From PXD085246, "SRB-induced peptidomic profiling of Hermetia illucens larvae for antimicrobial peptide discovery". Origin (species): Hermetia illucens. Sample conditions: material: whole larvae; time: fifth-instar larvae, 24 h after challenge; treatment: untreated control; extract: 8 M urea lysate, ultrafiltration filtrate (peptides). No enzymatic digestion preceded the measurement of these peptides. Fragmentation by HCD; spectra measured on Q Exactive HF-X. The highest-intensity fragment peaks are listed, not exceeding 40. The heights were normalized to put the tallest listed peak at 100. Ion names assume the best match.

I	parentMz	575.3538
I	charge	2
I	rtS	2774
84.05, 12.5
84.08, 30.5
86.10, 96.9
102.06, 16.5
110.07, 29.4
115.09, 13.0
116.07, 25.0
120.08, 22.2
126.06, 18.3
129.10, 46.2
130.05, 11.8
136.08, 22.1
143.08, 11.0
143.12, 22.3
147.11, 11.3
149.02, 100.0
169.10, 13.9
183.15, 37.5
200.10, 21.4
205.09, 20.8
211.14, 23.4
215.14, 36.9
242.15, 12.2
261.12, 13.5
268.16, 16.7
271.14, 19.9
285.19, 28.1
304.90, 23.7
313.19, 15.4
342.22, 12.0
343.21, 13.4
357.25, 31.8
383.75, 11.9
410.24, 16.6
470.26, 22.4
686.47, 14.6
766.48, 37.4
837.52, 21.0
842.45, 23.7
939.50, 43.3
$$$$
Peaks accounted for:
mz,ion
147.11,y1
357.25,y3
766.48,y8
383.75,y8^2
837.52,y9
143.08,b2
200.10,b3
313.19,b4
129.10,y1-18
115.09,a2
285.19,a4
242.15,int(AGI)
268.16,int(PAV)
410.24,int(PAVAA)
84.08,imm. K-17
86.10,imm. L/I
Candidate peptides:
- AAGIAPAVAAPLK: confident, 99%
Theoretical neutral mass: 1148.6917 Da
Mass error: +1.1 ppm
Explained intensity: 41%
Bond coverage: 6 of 12
Protein match: Uncharacterized protein (HERILL_LOCUS5708, A0A7R8UKU6)
Protein's organism: Hermetia illucens
Neutral mass: 1148.693 Da
Order taken from the database: P6-A10, P11-L12